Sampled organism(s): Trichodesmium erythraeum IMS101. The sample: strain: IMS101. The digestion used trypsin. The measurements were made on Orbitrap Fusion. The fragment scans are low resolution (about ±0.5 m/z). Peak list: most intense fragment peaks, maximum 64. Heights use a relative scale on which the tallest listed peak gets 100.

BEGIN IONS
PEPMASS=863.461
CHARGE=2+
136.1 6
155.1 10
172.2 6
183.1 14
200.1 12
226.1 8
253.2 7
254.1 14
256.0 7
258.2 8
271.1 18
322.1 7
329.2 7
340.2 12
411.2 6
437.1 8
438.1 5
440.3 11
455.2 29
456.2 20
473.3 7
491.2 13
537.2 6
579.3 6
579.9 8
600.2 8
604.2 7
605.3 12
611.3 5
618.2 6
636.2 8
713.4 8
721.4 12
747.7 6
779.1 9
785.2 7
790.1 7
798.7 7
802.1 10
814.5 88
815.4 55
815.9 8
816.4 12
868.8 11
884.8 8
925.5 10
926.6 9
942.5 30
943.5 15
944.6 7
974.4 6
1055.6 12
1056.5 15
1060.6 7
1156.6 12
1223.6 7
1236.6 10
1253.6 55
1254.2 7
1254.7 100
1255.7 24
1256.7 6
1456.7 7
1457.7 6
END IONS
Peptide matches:
* QAASDPTLQPILSAGTR (0.99)
PTMs: none
Chemical formula: C73H124N22O26
Share of listed intensity explained: 49%
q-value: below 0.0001
Protein match: Citramalate synthase (Tery_0286, Q119Q8)
Peak labels:
a2 172.2
b2-NH3 183.1
b2 200.1
b3-H2O 253.2
b3-NH3 254.1
y2-H2O 258.2
b3 271.1
b4-H2O 340.2
b5-H2O 455.2
y5 491.2
y11^2 579.3
y6 604.2
y8 814.5
y8 13C 815.4
y9-NH3 925.5
y9 942.5
y9 13C 943.5
y10 1055.6
y11 1156.6
y12-NH3 1236.6
y12 1253.6